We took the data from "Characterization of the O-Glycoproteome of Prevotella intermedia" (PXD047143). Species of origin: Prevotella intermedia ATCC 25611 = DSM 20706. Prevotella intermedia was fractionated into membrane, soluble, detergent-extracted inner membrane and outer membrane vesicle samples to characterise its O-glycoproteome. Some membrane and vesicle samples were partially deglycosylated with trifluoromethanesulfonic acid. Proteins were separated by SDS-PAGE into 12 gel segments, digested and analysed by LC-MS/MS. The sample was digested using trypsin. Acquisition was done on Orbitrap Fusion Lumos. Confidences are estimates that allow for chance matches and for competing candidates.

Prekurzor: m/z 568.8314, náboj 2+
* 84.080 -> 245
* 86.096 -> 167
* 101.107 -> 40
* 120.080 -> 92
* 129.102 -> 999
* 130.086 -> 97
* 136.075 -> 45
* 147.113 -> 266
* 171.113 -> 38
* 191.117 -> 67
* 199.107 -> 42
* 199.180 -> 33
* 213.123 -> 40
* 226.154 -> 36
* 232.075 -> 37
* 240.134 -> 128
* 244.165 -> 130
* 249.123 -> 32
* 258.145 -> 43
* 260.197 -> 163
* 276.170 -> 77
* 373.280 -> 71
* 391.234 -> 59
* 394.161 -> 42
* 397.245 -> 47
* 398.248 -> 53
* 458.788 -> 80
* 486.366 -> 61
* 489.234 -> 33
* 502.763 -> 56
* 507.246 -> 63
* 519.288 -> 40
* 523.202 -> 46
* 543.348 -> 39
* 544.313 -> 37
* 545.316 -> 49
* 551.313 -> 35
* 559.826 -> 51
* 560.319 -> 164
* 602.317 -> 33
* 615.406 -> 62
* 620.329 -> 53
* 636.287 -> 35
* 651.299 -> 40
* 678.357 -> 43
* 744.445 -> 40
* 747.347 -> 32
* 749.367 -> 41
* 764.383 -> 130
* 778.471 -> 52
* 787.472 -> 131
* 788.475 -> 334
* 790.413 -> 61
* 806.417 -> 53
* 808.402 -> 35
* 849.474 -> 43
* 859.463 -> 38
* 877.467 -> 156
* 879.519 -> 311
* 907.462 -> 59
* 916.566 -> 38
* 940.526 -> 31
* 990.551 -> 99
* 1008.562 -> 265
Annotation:
147.113: y1
260.197: y2
373.280: y3
486.366: y4
615.406: y5
778.471: y6
879.519: y7
1008.562: y8
258.145: b2
651.299: b5
764.383: b6
877.467: b7
990.551: b8
129.102: y1-H2O
130.086: y1-NH3
240.134: b2-H2O
859.463: b7-H2O
101.107: a1
849.474: a7
559.826: parent-H2O^2
560.319: parent-NH3^2
394.161: ETY internal
507.246: TYEL internal
523.202: ETYE internal
84.080: imm K-NH3
86.096: imm L/I
136.075: imm Y
Potential peptides: {"KETYELLLK": "99%"}
Calculated monoisotopic mass: 1135.6489 Da
Intensity explained: 64%
Cleavages seen: 8 of 8
Measured neutral mass: 1135.648 Da
Residues whose order the peaks leave open: none